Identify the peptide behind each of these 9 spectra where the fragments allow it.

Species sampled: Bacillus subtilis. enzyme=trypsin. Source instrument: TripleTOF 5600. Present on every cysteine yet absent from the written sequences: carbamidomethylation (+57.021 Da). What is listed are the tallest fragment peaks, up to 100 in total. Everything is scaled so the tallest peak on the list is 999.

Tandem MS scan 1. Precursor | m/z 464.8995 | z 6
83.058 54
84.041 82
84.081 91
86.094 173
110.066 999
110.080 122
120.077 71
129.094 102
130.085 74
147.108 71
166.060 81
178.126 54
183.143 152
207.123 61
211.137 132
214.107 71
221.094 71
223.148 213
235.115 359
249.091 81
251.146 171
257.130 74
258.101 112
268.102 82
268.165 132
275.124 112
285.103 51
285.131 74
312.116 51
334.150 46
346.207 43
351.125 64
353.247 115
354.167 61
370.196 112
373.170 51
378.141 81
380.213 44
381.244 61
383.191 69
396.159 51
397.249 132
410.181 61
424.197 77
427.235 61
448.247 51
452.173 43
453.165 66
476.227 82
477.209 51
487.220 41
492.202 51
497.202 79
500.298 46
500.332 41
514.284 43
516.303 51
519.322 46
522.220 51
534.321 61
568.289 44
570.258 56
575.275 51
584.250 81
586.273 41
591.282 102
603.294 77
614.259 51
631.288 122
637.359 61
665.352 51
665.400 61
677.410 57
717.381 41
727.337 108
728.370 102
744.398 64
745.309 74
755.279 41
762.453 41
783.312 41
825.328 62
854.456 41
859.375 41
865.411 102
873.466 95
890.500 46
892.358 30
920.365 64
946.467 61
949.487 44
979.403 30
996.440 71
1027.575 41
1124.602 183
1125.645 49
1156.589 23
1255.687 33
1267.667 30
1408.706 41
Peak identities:
397.249 → y3 +HIK
534.321 → y4 +H
890.500 → y7 +QEV
514.284 → y8²⁺ +H
1124.602 → y9 +P
1408.706 → y11 +FH
859.375 → b7
996.440 → b8 +H
130.085 → y1-NH3
873.466 → y7-NH3
235.115 → b4-NH3²⁺
584.250 → b5-NH3
979.403 → b8-NH3
84.081 → K-NH3 immonium
86.094 → L/I immonium
Candidates, best first:
* NNRTDEEHPLGIFHPHQEVHHIK [0.90]
Backbone bonds with an ion: 8 of 22; Protein match: Galactose-1-phosphate uridylyltransferase (galT, P39575); Location: 376-398

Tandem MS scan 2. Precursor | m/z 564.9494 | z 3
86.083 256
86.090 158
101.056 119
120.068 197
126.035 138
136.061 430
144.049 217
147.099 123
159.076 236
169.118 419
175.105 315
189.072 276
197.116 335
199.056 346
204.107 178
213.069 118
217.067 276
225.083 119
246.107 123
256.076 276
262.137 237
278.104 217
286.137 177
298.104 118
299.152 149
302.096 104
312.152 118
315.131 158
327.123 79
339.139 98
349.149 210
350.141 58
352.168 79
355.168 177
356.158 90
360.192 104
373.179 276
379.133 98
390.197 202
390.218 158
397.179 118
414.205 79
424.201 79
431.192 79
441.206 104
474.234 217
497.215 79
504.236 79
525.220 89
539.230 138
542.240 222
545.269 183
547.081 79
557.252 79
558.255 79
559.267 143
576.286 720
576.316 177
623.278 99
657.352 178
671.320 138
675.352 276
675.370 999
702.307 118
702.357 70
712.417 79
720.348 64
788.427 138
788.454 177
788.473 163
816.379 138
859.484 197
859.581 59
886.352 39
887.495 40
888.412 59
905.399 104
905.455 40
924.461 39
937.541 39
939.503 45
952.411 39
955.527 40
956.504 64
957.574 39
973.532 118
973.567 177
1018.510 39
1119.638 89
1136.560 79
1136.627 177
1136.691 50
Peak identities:
576.286 → y4
675.352 → y5 +V
788.454 → y6 +I
859.484 → y7 +A
973.532 → y8 +N
557.252 → b6
905.399 → b9 +YNA
373.179 → y3-NH3
657.352 → y5-H2O
955.527 → y8-H2O
956.504 → y8-NH3
702.307 → b7-H2O
246.107 → a3
559.267 → prec-NH3³⁺
Candidates, best first:
* DTGSPVYNAIVWQSR [0.90]
Backbone bonds with an ion: 6 of 14; Protein match: Glycerol kinase (glpK, P18157); Location: 91-105

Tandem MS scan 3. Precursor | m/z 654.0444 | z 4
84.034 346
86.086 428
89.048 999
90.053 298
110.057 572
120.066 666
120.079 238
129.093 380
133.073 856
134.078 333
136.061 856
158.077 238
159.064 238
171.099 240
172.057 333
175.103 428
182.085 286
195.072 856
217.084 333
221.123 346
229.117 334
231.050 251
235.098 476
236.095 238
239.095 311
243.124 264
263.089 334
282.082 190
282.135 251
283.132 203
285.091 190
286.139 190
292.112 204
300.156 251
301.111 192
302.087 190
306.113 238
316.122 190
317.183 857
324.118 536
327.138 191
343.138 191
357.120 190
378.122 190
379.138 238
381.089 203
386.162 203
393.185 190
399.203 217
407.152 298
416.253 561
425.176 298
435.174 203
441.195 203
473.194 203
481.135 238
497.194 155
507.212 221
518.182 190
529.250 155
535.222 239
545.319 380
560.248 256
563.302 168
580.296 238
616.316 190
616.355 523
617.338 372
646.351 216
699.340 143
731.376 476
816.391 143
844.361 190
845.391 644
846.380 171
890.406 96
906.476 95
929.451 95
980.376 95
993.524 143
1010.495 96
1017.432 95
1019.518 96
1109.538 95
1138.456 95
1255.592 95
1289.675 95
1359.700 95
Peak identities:
416.253 → y4
731.376 → y7 +DAE
846.380 → y8 +D
425.176 → b4
844.361 → b7 +YQQ
300.156 → y6-NH3²⁺
120.079 → F immonium
Candidates, best first:
* GHETYQQIGNETFDFDDAEVAAR [0.60]
* something else [0.40]

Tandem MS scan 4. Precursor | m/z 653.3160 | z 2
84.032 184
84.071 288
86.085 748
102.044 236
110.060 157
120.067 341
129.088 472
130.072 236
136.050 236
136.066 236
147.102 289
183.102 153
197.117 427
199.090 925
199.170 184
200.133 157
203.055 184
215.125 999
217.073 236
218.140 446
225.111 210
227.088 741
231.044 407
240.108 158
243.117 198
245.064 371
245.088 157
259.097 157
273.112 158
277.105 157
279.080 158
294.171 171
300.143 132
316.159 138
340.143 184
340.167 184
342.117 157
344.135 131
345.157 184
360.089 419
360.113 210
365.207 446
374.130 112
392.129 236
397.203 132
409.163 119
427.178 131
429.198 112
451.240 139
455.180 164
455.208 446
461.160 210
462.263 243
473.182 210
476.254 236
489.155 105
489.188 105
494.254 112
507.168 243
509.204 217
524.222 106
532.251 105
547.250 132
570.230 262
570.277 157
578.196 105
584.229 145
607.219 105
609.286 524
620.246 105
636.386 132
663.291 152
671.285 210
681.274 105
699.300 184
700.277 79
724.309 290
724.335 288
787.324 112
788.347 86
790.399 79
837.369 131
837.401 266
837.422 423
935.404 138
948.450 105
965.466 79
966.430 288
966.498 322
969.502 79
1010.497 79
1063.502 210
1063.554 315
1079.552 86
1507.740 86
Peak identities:
494.254 → y4
609.286 → y5 +D
724.309 → y6 +D
837.401 → y7 +L
966.430 → y8 +E
1063.502 → y9 +P
532.251 → y9²⁺
476.254 → y4-H2O
948.450 → y8-H2O
Candidates, best first:
* ELPELDDEFAK [0.90]
Backbone bonds with an ion: 6 of 10; Protein match: Trigger factor (tig, P80698); Location: 246-256

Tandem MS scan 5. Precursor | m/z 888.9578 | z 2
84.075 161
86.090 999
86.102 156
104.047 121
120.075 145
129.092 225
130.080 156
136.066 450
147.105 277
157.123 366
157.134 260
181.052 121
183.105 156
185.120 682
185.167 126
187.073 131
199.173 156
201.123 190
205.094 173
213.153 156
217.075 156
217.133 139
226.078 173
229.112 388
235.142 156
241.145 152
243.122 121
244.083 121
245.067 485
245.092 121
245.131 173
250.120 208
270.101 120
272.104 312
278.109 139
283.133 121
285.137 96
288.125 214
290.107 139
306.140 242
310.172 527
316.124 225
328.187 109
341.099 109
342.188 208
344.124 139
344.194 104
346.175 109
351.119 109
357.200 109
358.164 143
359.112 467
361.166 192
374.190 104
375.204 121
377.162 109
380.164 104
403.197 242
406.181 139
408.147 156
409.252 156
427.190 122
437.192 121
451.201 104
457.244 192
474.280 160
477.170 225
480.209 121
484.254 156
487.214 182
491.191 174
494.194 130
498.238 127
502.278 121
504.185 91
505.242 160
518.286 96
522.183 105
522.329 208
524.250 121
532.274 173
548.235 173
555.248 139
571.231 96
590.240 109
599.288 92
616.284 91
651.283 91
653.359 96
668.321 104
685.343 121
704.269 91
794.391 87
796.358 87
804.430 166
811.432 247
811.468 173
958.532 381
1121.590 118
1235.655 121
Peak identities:
310.172 → y2 +YK
409.252 → y3 +V
522.329 → y4 +L
653.359 → y5 +M
811.432 → y7 +GT
1121.590 → y9 +YF
157.134 → a2
Candidates, best first:
* ALLDENYFGTMLVYK [0.90]
Backbone bonds with an ion: 6 of 14; Protein match: Phosphate acetyltransferase (pta, P39646); Location: 101-115

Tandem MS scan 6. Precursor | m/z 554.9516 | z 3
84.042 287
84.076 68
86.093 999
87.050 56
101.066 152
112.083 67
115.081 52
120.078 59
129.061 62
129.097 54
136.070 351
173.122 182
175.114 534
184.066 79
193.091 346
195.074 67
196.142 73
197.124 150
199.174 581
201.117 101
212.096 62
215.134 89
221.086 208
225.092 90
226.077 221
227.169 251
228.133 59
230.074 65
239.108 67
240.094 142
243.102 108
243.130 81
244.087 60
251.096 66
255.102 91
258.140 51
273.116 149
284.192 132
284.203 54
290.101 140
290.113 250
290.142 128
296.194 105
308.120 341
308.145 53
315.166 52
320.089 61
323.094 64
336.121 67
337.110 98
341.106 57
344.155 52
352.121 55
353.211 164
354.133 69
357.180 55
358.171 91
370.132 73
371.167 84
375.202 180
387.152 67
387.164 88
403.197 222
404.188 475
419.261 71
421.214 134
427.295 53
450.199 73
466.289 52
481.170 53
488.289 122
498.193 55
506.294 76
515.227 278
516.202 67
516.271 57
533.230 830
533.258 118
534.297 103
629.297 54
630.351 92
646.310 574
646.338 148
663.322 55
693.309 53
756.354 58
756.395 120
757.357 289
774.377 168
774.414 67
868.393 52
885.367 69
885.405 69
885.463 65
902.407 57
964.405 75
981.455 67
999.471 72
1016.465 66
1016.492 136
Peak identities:
290.142 → y2 +DR
404.188 → y3 +N
533.230 → y4 +E
646.310 → y5 +I
774.377 → y6 +Q
1016.465 → y8 +NQ
284.192 → b3 +LLG
534.297 → b5 +YS
273.116 → y2-NH3
387.164 → y3-NH3
515.227 → y4-H2O
516.202 → y4-NH3
629.297 → y5-NH3
756.354 → y6-H2O
757.357 → y6-NH3
885.405 → y7-NH3
516.271 → b5-H2O
506.294 → a5
290.113 → internal GYS-H2O
308.120 → internal GYS
315.166 → internal SIN
371.167 → internal NQQ
86.093 → L/I immonium
Candidates, best first:
* LLGYSINQQIENDR [0.99]
Backbone bonds with an ion: 8 of 13; Protein match: Global transcriptional regulator CodY (codY, P39779); Location: 48-61

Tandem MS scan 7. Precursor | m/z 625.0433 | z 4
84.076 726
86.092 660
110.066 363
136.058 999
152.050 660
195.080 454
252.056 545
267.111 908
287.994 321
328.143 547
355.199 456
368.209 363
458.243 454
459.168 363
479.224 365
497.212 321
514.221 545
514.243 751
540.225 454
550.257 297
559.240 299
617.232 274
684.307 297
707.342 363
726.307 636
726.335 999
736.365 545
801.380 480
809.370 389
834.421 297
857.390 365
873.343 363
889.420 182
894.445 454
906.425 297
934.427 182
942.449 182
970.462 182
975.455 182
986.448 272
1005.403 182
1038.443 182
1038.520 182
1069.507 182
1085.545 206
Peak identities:
479.224 → y4
736.365 → y7 +GTV
514.243 → b4
726.307 → b6 +PD
873.343 → b7 +M[Oxidation]
986.448 → b8 +L
497.212 → b4-NH3
Candidates, best first:
* DRQNPDM[Oxidation]LVPPETDHGTVSNMK [0.90]
Backbone bonds with an ion: 6 of 21; Protein match: Oxalate decarboxylase OxdC (oxdC, O34714); Location: 28-49

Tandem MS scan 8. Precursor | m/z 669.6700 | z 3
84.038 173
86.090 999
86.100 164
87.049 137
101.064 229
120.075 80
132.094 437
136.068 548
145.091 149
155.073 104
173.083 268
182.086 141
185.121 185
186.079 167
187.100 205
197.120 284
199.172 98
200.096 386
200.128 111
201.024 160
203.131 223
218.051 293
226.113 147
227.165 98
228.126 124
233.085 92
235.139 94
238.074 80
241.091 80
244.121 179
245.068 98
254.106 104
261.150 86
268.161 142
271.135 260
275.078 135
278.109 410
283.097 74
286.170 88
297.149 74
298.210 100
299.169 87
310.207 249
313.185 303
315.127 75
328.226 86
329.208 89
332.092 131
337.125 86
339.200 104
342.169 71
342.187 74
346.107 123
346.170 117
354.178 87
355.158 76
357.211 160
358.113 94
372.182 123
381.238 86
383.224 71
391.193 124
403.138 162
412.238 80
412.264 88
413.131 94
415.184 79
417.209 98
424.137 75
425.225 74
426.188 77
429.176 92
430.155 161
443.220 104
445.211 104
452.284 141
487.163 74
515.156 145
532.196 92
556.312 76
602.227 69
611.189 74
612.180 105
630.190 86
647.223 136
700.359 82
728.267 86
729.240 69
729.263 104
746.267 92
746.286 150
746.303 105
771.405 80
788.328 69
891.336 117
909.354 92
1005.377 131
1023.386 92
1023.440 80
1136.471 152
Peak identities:
403.138 → b4
746.286 → b7 +EDV
909.354 → b8 +Y
1023.386 → b9 +N
1136.471 → b10 +L
556.312 → y6-H2O
515.156 → b5-NH3
630.190 → b6-NH3
728.267 → b7-H2O
729.240 → b7-NH3
891.336 → b8-H2O
1005.377 → b9-H2O
Candidates, best first:
* GCNAEDVYNLALITAAQAL [0.90]
Backbone bonds with an ion: 5 of 18; Protein match: Phosphate acetyltransferase (pta, P39646); Location: 305-323

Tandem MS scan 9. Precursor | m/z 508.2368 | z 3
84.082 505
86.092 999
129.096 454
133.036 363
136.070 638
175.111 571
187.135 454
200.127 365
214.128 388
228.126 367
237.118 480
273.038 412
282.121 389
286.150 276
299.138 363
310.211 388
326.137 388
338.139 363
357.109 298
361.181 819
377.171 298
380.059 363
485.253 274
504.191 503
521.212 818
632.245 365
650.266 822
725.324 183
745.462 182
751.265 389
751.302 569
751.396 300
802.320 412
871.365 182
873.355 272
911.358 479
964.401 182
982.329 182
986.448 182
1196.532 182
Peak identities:
361.181 → y3 +GER
521.212 → y4 +C
650.266 → y5 +E
751.302 → y6 +T
286.150 → y2-H2O
504.191 → y4-NH3
632.245 → y5-H2O
Candidates, best first:
* VNITLACTECGER [0.90]
Backbone bonds with an ion: 4 of 12; Protein match: Large ribosomal subunit protein bL33A (rpmGA, P56849); Location: 3-15